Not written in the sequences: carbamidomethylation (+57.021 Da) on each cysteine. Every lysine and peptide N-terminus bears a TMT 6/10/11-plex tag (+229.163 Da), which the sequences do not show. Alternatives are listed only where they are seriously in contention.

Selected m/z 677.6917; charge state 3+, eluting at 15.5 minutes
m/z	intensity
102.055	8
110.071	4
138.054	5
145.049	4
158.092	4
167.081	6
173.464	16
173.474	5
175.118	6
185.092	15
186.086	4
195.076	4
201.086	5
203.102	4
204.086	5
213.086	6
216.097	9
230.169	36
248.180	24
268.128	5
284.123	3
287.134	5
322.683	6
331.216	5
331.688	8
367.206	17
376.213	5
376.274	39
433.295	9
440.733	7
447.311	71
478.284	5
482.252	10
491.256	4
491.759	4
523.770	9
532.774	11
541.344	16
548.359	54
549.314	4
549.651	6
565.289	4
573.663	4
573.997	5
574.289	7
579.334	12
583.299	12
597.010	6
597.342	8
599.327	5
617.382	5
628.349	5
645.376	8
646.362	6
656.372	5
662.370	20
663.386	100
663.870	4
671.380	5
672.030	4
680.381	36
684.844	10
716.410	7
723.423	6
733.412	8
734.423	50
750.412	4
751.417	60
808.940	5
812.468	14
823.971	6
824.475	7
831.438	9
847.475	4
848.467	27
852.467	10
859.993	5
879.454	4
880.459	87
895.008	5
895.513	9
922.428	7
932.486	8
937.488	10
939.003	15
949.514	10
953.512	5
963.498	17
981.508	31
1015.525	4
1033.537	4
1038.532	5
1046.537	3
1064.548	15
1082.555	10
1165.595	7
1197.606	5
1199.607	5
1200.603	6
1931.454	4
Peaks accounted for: 663.386 = y4, 880.459 = b6, 447.311 = y2, 751.417 = b5, 548.359 = y3, 734.423 = y5, 376.274 = y1, 680.381 = b4, 230.169 = whole tag, 981.508 = b7, 848.467 = y6, 662.370 = b4-H2O, 963.498 = b7-H2O, 185.092 = internal TT-H2O, 1064.548 = b8-H2O, 579.334 = b3, 1082.555 = b8, 852.467 = a6, 949.514 = y7, 831.438 = y6-NH3, 216.097 = internal TN, 733.412 = b5-H2O, 932.486 = y7-NH3, 102.055 = imm(E), 645.376 = y4-H2O, 716.410 = y5-H2O, 1165.595 = b9-H2O, 723.423 = a5, 646.362 = y4-NH3, 201.086 = internal AE, 331.216 = b1, 953.512 = a7, 287.134 = internal TNA, 478.284 = b2, 158.092 = internal NA-CO, 1033.537 = y8-NH3, 203.102 = internal TT, 186.086 = internal NA
Match: TFTTAETTTNAN[+0.9840]TAK, near certain
Modified residues: deamidation on N12
Elemental formula: C81[13C]8H145N19[15N]2O32
Theoretical neutral mass: 2030.0574 Da
Mass error: -2.0 ppm
Matched intensity: 66%
Bond coverage: 14 of 14
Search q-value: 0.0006
Organism: Chaetomium thermophilum
Measured neutral mass: 2030.053 Da
Residues the ladder does not order: none

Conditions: Organism of origin: Thermochaetoides thermophila. Recorded for this sample: strain: CGMCC 3.17990; material: mycelium; medium: CCM medium; time: 3 days growth; temperature: 30, 50 and 55 °C mixed in one TMT set; fraction: 11. The proteins had been digested by trypsin. Precursors were fragmented using HCD; instrument: Q Exactive Plus.